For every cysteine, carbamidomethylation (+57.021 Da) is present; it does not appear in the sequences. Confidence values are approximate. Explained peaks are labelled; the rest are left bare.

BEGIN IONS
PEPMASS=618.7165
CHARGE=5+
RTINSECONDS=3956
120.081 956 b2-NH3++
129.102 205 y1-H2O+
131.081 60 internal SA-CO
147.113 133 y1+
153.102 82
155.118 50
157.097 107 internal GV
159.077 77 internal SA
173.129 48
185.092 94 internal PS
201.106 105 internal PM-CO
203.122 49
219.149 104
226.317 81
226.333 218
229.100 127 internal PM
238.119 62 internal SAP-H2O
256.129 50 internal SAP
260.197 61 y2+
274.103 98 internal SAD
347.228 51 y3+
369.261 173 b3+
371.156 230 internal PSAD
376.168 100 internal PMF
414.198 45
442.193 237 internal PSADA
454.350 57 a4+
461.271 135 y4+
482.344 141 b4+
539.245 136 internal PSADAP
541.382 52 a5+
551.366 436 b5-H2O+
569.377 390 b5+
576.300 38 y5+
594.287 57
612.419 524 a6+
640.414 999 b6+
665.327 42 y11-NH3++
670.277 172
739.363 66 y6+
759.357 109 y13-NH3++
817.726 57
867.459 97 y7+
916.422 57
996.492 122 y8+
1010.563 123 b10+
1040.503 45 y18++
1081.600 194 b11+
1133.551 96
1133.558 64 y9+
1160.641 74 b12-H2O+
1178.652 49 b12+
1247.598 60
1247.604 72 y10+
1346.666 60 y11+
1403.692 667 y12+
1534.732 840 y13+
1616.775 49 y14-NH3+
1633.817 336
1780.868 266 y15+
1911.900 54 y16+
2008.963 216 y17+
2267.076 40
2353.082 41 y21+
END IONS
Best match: RVIISAPSADAPMFVMGVNHEKYDNSLK (very high, 99%)
Chemical formula: C136H217N37O41S2
Calculated monoisotopic mass: 3088.5474 Da
Bond coverage: 22 of 27
Precursor neutral mass: 3088.546 Da
Residues whose order the peaks leave open: R1-I3, S8-D10, F14-V15

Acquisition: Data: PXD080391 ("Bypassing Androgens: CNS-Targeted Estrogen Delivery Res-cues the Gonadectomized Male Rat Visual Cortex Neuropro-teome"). Sample organism: Rattus norvegicus. Experimental condition: strain: Brown Norway; material: visual cortex; treatment: orchiectomy. For digestion, trypsin was used. Recorded on Orbitrap Exploris 480.